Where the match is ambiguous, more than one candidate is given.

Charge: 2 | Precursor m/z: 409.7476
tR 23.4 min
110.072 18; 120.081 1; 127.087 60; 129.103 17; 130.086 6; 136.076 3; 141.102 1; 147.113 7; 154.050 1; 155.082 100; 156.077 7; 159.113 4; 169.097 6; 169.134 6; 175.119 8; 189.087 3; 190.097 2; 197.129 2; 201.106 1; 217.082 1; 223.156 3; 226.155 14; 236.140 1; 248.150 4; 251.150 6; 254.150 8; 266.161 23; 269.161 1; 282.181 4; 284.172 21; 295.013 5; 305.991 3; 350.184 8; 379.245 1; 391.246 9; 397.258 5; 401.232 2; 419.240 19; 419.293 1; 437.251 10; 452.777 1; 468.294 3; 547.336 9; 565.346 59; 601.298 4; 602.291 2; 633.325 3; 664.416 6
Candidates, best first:
* GPVPAIHK: high, 99%
Mods: none; Calculated monoisotopic mass: 817.4810 Da; Matched intensity: 82%; From protein: Homologous recombination OB-fold protein (HROB, Q8N3J3); Position in protein: 212-219; Taxon: Homo sapiens; Precursor neutral mass: 817.481 Da; Order not fixed by the main ion series: G1-P2
Matched peaks:
110.072 18 imm H; 120.081 1 ?; 127.087 60 a2+; 129.103 17 y1-H2O+; 130.086 6 y1-NH3+; 136.076 3 ?; 141.102 1 PA-CO internal; 147.113 7 y1+; 154.050 1 ?; 155.082 100 b2+; 156.077 7 ?; 159.113 4 ?; 169.097 6 PA internal; 169.134 6 PV-CO internal; 175.119 8 ?; 189.087 3 ?; 190.097 2 ?; 197.129 2 PV internal; 201.106 1 ?; 217.082 1 ?; 223.156 3 IH-CO internal; 226.155 14 a3+; 236.140 1 b3-H2O+; 248.150 4 ?; 251.150 6 IH internal; 254.150 8 b3+; 266.161 23 y2-H2O+; 269.161 1 ?; 282.181 4 PAI internal; 284.172 21 y2+; 295.013 5 ?; 305.991 3 ?; 350.184 8 ?; 379.245 1 y3-H2O+; 391.246 9 ?; 397.258 5 y3+; 401.232 2 parent-NH3++; 419.240 19 PAIH internal; 419.293 1 ?; 437.251 10 ?; 452.777 1 ?; 468.294 3 y4+; 547.336 9 ?; 565.346 59 y5+; 601.298 4 ?; 602.291 2 ?; 633.325 3 ?; 664.416 6 y6+

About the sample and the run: The sample derives from Homo sapiens. The digest was prepared with trypsin. The experiment used HCD for fragmentation.